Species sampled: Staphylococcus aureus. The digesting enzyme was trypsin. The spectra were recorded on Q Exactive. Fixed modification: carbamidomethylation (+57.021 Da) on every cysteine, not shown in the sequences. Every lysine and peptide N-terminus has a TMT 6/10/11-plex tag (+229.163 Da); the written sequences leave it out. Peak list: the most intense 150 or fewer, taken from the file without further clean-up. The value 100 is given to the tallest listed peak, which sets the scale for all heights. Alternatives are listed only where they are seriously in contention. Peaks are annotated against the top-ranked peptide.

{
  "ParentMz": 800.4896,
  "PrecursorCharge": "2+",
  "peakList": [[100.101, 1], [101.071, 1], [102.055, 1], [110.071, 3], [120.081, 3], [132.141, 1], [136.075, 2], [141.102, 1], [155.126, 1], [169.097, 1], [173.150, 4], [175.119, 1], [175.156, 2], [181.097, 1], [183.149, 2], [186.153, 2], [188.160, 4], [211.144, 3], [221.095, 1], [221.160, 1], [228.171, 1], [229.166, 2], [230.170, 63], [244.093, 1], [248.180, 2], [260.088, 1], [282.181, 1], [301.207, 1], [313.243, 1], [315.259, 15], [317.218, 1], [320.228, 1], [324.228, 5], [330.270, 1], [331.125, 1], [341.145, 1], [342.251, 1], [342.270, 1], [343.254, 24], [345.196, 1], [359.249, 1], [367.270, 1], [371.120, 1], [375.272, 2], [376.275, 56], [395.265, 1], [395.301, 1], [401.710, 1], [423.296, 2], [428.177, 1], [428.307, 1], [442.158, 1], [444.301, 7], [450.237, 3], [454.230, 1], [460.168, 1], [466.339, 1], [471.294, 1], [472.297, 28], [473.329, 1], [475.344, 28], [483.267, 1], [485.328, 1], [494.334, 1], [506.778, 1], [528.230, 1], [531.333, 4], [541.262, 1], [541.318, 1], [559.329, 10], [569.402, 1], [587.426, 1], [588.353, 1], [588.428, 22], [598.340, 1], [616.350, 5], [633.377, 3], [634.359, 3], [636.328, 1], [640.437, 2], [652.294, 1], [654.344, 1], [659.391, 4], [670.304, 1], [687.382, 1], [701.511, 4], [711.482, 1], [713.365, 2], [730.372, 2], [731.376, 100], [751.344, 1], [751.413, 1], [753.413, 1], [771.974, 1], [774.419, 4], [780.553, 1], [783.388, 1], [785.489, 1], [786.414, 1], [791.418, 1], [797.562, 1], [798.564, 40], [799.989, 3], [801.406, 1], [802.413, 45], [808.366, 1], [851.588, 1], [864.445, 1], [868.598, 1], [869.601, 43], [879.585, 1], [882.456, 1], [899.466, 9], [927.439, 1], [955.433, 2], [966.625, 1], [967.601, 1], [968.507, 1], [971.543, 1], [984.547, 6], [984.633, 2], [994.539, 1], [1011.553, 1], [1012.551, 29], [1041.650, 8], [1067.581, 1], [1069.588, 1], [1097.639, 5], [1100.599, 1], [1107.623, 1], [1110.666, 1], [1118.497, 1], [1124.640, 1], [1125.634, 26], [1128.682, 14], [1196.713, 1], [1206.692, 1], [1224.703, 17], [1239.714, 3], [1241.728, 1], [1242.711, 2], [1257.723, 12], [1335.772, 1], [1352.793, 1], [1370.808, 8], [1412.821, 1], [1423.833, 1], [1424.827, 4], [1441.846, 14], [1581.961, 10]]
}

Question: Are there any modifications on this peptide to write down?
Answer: The answer is no.

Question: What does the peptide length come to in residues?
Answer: Peptide length = 11 residues.

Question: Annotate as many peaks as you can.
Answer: [(376.275, "y1"), (475.344, "y2"), (588.428, "y3"), (701.511, "y4"), (798.564, "y5"), (869.601, "y6"), (984.633, "y7"), (1041.650, "y8"), (1128.682, "y9"), (1257.723, "y10"), (343.254, "b1"), (472.297, "b2"), (559.329, "b3"), (616.350, "b4"), (731.376, "b5"), (802.413, "b6"), (899.466, "b7"), (1012.551, "b8"), (1125.634, "b9"), (1224.703, "b10"), (359.249, "y1-NH3"), (966.625, "y7-H2O"), (967.601, "y7-NH3"), (1110.666, "y9-H2O"), (1239.714, "y10-H2O"), (541.318, "b3-H2O"), (598.340, "b4-H2O"), (713.365, "b5-H2O"), (994.539, "b8-H2O"), (1107.623, "b9-H2O"), (1206.692, "b10-H2O"), (315.259, "a1"), (444.301, "a2"), (531.333, "a3"), (588.353, "a4"), (774.419, "a6"), (1097.639, "a9"), (1196.713, "a10"), (141.102, "int(AP-CO)"), (169.097, "int(AP)"), (183.149, "int(PL-CO)"), (211.144, "int(PL)"), (244.093, "int(GDA)"), (260.088, "int(SGD)"), (282.181, "int(APL)"), (324.228, "int(PLL)"), (331.125, "int(SGDA)"), (341.145, "int(GDAP)"), (395.265, "int(APLL)"), (423.296, "int(PLLV)"), (102.055, "imm E"), (230.170, "cleaved tag")]

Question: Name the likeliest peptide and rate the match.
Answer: LESGDAPLLVK (confidence 99%)

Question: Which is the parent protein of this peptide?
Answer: GNAT family N-acetyltransferase (CV021_06380, A0A7Z1N4A2), residues 143 to 153; the same sequence is also encoded elsewhere (other genes: 13).

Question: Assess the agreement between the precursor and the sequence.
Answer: With a calculated m/z of 800.4897, the error comes to -0.2 ppm.